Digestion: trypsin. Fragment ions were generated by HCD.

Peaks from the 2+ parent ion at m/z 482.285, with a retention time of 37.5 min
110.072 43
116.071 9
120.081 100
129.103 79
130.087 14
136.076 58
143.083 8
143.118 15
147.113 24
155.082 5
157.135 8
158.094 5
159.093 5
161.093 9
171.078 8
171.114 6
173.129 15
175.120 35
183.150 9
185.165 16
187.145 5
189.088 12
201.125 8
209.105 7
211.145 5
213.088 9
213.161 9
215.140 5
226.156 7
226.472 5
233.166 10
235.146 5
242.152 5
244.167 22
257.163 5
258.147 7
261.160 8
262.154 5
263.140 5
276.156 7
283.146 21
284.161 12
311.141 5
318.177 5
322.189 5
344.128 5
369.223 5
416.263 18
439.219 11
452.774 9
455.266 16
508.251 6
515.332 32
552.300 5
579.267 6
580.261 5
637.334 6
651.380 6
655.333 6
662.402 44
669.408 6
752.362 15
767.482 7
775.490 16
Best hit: STLFVAAVR, 0.99
Modifications: none | Monoisotopic mass: 962.5549 Da | Matched intensity: 34% | Backbone bonds with an ion: 5 of 8
Fragment annotation: Imm-F 120.08; y1-NH3 158.09; a2 161.09; b2-H2O 171.08; y1 175.12; b2 189.09; internal VAA 242.15; y2-NH3 257.16; b3-H2O 284.16; y4 416.26; y5 515.33; y6 662.40; y7 775.49